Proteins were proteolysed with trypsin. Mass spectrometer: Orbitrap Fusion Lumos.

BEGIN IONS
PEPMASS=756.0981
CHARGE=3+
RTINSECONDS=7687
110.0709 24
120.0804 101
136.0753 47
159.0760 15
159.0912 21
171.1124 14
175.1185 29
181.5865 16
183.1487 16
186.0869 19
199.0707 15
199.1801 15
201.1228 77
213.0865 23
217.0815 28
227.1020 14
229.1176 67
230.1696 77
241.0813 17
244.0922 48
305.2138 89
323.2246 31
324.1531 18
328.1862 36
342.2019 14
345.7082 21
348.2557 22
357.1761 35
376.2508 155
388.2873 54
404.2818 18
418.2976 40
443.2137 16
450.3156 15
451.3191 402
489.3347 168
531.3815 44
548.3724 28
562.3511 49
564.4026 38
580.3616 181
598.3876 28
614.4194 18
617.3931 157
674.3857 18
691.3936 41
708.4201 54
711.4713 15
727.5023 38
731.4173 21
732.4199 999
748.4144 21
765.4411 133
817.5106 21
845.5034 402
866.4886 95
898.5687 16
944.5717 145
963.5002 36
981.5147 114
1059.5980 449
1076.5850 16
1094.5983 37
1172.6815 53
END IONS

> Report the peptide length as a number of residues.
15 residues long.

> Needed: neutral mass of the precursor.
The calculation (m/z − 1.00728) × 3 returns 2265.272 Da.

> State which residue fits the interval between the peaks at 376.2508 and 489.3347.
Measured gap 113.0839 versus residue mass 113.0841: a match to leucine or isoleucine (L/I).

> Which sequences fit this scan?
[TMTpro]-ALQDLVDLLDTGQEK[TMTpro] - 99%

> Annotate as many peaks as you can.
451.3191 = y1 +K[TMTpro]; 580.3616 = y2 +E; 708.4201 = y3 +Q; 765.4411 = y4 +G; 866.4886 = y5 +T; 981.5147 = y6 +D; 1094.5983 = y7 +L; 376.2508 = b1 +[TMTpro]-A; 489.3347 = b2 +L; 617.3931 = b3 +Q; 732.4199 = b4 +D; 845.5034 = b5 +L; 944.5717 = b6 +V; 1059.5980 = b7 +D; 1172.6815 = b8 +L; 562.3511 = y2-H2O; 691.3936 = y3-NH3; 345.7082 = y3-H2O^2; 748.4144 = y4-NH3; 963.5002 = y6-H2O; 1076.5850 = y7-H2O; 348.2557 = a1; 817.5106 = a5; 159.0760 = internal TG; 186.0869 = internal GQ; 199.0707 = internal DT-H2O; 201.1228 = internal DL-CO; 217.0815 = internal DT; 229.1176 = internal DL; 244.0922 = internal QD; 328.1862 = internal DLV; 342.2019 = internal DLL; 357.1761 = internal LQD; 443.2137 = internal DLVD; 305.2138 = whole tag